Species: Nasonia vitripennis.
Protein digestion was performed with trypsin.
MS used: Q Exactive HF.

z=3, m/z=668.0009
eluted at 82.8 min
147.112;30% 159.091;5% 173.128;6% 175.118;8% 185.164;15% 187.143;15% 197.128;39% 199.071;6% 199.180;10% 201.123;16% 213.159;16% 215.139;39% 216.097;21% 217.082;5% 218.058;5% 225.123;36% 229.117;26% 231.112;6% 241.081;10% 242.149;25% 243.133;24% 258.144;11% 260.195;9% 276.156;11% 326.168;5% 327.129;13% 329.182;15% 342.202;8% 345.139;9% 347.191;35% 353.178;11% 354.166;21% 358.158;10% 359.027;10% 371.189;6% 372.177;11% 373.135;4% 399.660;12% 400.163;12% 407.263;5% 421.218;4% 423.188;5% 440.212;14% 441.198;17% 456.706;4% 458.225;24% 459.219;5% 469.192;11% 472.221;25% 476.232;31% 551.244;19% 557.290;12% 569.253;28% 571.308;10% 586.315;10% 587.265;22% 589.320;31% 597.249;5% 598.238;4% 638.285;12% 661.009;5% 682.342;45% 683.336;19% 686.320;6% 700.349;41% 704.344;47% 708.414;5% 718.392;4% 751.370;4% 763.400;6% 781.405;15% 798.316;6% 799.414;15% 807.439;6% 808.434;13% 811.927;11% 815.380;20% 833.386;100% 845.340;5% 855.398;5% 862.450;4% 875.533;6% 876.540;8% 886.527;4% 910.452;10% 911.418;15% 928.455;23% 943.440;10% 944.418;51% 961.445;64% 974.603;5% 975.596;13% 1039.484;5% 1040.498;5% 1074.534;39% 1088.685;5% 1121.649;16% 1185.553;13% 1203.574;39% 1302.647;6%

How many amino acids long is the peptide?
Peptide length = 17 residues.

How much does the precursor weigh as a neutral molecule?
Applying (m/z − 1.00728) × 3 yields 2000.981 Da.

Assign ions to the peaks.
ion	m/z
y1	147.11
y2	276.16
y3	347.19
y4	476.23
y5	589.32
y6	704.34
y7	833.39
y8	961.45
y9	1074.53
y10	1203.57
y11	1302.65
b2	243.13
b3	372.18
b5	587.27
b6	700.35
b7	799.41
b8	928.46
y2-H2O	258.14
y3-H2O	329.18
y4-H2O	458.23
y5-H2O	571.31
y7-H2O	815.38
y8-H2O	943.44
y8-NH3	944.42
y8-H2O^2	472.22
y10-H2O	1185.55
y13-H2O^2	763.40
b2-H2O	225.12
b3-H2O	354.17
b4-H2O	441.20
b5-H2O	569.25
b6-H2O	682.34
b6-NH3	683.34
b7-H2O	781.41
b8-H2O	910.45
b8-NH3	911.42
a2	215.14
int. LV-CO	185.16
int. ES-H2O	199.07
int. VE-CO	201.12
int. LV	213.16
int. SQ	216.10
int. ES	217.08
int. VE	229.12
int. QL	242.15
int. ESQ-H2O	327.13
int. LVE	342.20
int. ESQ	345.14
int. ELQ-H2O	353.18
int. EDL	358.16
int. ELQ	371.19
int. QED	373.14

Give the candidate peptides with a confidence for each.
{"ELESQLVELQEDLEAEK": "99%"}
Likely interfering peptide: C[Carbamidomethyl]GIDTHNIIVNQLLFLK, 3+, precursor 666.70. Ions: b2 218.06, y2 260.20, y3 407.26, b7 798.32, y7 875.53, y8 974.60